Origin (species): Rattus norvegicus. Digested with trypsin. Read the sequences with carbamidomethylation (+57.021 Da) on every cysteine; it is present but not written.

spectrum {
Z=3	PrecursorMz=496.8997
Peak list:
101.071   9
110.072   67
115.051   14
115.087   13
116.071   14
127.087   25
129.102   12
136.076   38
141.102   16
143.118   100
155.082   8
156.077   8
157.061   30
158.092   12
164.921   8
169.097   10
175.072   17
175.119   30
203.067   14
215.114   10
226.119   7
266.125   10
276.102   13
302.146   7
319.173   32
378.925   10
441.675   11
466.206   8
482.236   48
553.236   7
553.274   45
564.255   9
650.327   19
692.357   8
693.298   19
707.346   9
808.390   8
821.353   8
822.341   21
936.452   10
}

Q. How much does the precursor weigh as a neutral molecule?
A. (m/z − 1.00728) × 3 = 1487.677 Da.

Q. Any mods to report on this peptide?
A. No.

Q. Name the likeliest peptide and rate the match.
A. SDNVHQTGPAYSGR 99%

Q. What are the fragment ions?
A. 175.12 (y1 +R); 319.17 (y3 +SG); 482.24 (y4 +Y); 553.27 (y5 +A); 650.33 (y6 +P); 707.35 (y7 +G); 808.39 (y8 +T); 936.45 (y9 +Q); 203.07 (b2 +SD); 553.24 (b5 +NVH); 158.09 (y1-NH3); 215.11 (y2-NH3); 302.15 (y3-NH3); 821.35 (b8-H2O); 822.34 (b8-NH3); 175.07 (a2); 127.09 (int. GP-CO); 141.10 (int. PA-CO); 155.08 (int. GP); 169.10 (int. PA); 226.12 (int. GPA); 266.13 (int. HQ); 466.21 (int. DNVH); 101.07 (Imm-Q); 110.07 (Imm-H); 136.08 (Imm-Y)

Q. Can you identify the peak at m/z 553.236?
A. The peak at m/z 553.236 is b5: the first 5 residues (SDNVH), charge 1+.

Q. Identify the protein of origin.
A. CEA cell adhesion molecule 4 (Ceacam4, F7FL34), residues 85 to 98.

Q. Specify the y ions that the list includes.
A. y1, y3, y4, y5, y6, y7, y8 and y9.